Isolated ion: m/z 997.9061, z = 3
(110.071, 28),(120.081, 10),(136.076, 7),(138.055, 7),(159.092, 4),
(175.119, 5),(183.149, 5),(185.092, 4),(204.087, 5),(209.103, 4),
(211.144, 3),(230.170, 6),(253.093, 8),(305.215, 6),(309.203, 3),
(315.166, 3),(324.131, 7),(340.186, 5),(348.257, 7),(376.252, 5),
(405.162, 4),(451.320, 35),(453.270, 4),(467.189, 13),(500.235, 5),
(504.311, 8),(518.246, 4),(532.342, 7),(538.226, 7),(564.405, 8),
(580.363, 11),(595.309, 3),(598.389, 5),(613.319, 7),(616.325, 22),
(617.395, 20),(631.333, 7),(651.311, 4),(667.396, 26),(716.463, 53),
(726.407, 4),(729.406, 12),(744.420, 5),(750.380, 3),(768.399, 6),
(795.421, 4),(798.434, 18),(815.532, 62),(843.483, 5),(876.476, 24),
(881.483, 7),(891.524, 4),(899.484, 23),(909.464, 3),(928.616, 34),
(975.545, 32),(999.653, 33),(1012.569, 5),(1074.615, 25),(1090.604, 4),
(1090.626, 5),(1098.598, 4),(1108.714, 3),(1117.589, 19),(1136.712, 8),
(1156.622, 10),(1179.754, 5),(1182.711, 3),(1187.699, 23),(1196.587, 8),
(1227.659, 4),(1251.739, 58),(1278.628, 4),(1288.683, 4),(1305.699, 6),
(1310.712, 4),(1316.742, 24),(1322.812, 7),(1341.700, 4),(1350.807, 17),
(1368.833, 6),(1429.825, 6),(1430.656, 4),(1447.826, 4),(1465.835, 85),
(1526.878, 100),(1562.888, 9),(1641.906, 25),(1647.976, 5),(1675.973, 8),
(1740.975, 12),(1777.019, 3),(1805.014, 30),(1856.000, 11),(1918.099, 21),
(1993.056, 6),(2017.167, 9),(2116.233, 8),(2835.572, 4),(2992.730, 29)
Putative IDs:
1. [+304.2071]-AQLVVIAHDVDPIELVVFLPALC[+57.0215]R (high)
PTMs: a TMTpro tag on the N-terminus and carbamidomethylation on C23; Formula: C132[13C]7H228N32[15N]2O36S; Mass error: +0.4 ppm; Matched intensity: 72%; Backbone bonds with an ion: 20 of 23; Measured neutral mass: 2990.696 Da
Annotation: 1526.878 (y13+); 1465.835 (b11+); 815.532 (b5+); 1251.739 (b9+); 716.463 (b4+); 928.616 (b6+); 999.653 (b7+); 975.545 (y8+); 1805.014 (b14+); 110.071 (immonium H); 667.396 (b10-NH3++); 1074.615 (y9+); 1641.906 (y14+); 876.476 (y7+); 1316.742 (y11+); 1187.699 (y10+); 616.325 (y5+); 1918.099 (b15+); 617.395 (b3+); 1350.807 (b10+); 467.189 (internal-HDVD); 729.406 (y6+); 1740.975 (y15+); 1856.000 (y16+); 120.081 (immonium F); 1562.888 (b12+); 2017.167 (b16+); 253.093 (internal-HD); 2116.233 (b17+); 1136.712 (b8+); 1675.973 (b13+); 504.311 (b2+); 1322.812 (a10+); 348.257 (a1+); 324.131 (internal-AHD); 1993.056 (y17+); 1429.825 (y12+); 305.215 (cleaved tag); 376.252 (b1+); 340.186 (internal-PIE); 175.119 (y1+); 183.149 (internal-PI-CO); 1647.976 (a13+); 1447.826 (b11-H2O+); 453.270 (internal-PIEL); 209.103 (internal-AH); 211.144 (internal-PI); 1108.714 (a8+); 1777.019 (a14+)

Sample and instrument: The analysed material came from Rattus norvegicus. Experimental condition: material: hippocampus; time: young adult (8 weeks old at start); tmt mix: ethanol gavage and water gavage rats; fraction: 13. The protein sample was treated with trypsin for digestion. The mass spectrometer used for acquisition was Q Exactive HF.